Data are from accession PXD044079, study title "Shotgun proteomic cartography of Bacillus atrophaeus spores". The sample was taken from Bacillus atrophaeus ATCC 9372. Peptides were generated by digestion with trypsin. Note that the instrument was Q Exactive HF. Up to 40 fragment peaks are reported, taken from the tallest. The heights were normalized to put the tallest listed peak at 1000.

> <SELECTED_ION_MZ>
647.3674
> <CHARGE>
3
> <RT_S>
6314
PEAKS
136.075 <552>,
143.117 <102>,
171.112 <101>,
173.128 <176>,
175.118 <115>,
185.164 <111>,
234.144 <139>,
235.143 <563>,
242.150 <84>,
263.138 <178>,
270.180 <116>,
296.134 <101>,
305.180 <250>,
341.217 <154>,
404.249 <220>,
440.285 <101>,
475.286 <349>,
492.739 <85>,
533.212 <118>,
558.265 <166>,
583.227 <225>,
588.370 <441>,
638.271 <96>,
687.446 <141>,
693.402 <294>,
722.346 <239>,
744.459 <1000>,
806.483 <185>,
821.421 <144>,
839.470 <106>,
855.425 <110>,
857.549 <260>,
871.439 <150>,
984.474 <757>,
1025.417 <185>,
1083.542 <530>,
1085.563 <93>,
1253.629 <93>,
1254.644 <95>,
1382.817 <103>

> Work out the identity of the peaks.
234.14 [y2] | 305.18 [y3] | 404.25 [y4] | 475.29 [y5] | 588.37 [y6] | 687.45 [y7] | 744.46 [y8] | 857.55 [y9] | 1382.82 [y14] | 839.47 [y17++] | 263.14 [b2] | 558.27 [b5] | 855.43 [b8] | 984.47 [b9] | 492.74 [b9++] | 1083.54 [b10] | 235.14 [a2] | 143.12 [internal VA-CO] | 171.11 [internal VA] | 242.15 [internal AVA] | 270.18 [internal VLG] | 296.13 [internal ASH] | 341.22 [internal GVIA] | 136.08 [imm Y]

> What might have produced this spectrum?
YVASHPSIEVLGVIAVASK
Match probability: 0.99

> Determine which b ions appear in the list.
b2, b5, b8, b9 and b10.

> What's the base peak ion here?
The ion at m/z 744.459 is y8, corresponding to the last 8 residues (GVIAVASK), charge 1+.